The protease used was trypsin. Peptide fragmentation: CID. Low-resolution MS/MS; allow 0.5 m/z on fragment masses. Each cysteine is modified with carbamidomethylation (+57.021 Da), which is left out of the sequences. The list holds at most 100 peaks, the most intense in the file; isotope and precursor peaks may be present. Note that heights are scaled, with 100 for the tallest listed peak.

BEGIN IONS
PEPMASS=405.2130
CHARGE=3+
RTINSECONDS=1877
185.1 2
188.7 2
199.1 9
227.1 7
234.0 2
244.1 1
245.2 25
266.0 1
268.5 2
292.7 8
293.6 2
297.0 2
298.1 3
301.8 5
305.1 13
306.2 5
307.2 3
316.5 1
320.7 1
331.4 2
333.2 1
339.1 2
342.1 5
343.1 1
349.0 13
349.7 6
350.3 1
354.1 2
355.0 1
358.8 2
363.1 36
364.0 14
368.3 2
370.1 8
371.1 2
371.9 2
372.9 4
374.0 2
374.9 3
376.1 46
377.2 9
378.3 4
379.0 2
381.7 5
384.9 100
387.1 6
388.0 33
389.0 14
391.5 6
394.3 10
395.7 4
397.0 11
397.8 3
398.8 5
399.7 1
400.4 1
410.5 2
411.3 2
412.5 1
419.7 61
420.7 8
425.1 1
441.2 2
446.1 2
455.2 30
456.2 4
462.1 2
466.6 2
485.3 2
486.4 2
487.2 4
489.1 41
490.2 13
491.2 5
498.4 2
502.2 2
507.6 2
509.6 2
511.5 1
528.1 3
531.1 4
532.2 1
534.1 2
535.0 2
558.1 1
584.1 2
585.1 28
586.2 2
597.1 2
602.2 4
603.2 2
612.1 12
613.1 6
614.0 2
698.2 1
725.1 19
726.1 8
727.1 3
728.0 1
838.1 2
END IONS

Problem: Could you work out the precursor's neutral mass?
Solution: 1212.617 Da [(m/z − 1.00728) × 3].

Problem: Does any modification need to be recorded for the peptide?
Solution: The answer is no.

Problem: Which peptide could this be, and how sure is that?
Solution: VHDEMLLAASK
Match confidence: confident, 98%
Competing matches: none in contention

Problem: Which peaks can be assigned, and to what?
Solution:
ion	m/z
y2	234.0
y3	305.1
y4	376.1
y5++	245.2
y6	602.2
b5	612.1
b6	725.1
b6++	363.1
b7++	419.7
b8++	455.2
y5 or y9++	489.1
y4 isotope	377.2
y6 isotope	603.2
b5 isotope	613.1
b6 isotope	726.1

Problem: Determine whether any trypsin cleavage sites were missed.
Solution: There are none.

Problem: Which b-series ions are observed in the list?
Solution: b5, b6, b7 and b8.

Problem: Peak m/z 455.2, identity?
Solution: What appears at m/z 455.2 is b8++, namely the first 8 residues (VHDEMLLA), charge 2+.

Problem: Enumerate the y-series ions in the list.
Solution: y2, y3, y4, y5 and y6.